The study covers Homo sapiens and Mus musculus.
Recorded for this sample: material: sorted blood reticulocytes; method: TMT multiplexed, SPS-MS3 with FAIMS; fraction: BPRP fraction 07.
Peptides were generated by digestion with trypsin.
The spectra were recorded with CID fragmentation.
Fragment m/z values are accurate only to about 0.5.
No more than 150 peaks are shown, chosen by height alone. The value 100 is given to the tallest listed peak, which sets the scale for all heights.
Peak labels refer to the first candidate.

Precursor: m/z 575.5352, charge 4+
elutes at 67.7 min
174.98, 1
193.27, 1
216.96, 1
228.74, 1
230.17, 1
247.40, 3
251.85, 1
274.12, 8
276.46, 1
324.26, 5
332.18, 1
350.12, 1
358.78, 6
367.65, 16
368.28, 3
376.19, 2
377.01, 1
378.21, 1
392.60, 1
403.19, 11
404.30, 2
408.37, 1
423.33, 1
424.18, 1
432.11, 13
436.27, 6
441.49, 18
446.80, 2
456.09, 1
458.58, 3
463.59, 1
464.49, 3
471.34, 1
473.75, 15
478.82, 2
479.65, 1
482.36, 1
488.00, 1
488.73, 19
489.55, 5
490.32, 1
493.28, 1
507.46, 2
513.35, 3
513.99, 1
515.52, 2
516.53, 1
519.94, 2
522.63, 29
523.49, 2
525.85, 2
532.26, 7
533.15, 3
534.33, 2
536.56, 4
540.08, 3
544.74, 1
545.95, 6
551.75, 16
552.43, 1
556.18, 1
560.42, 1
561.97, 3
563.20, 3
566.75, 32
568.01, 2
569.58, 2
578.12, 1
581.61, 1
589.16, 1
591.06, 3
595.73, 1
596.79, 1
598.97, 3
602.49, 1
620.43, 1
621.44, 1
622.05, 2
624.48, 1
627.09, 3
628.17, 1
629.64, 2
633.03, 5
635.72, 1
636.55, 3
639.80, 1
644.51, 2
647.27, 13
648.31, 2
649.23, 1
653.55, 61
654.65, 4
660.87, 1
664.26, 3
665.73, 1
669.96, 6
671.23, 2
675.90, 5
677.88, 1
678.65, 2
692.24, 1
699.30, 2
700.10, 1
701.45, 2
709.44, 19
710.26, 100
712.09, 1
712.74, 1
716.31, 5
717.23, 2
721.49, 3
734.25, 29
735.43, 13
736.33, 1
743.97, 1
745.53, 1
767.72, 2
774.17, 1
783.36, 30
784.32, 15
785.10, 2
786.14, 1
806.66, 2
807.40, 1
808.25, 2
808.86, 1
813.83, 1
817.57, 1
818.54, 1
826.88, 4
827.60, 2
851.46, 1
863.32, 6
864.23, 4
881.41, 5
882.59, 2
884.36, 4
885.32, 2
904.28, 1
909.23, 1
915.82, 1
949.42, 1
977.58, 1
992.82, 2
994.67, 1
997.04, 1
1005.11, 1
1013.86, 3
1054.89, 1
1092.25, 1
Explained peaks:
  274.12 y2
  403.19 y3
  532.26 y4
  647.27 y5
  734.25 y6
  367.65 y6^2+
  881.41 y7
  441.49 y7^2+
  653.55 b9^2+
  710.26 b10^2+
  783.36 b11^2+
  826.88 b12^2+
  884.36 b13^2+
  863.32 y7-18
  488.73 y8-18^2+
  404.30 y3 13C
  533.15 y4 13C
  648.31 y5 13C
  735.43 y6 13C
  864.23 y7-18 13C
  882.59 y7 13C
Putative peptide: [TMT6plex]-HNIQFSSFDIFSDEEVR
Confidence: confident
Elemental formula: C100[13C]4H152N25[15N]O33
Calculated mass: 2298.1120 Da
Cleavages seen: 7 of 16
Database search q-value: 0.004
Neutral mass: 2298.112 Da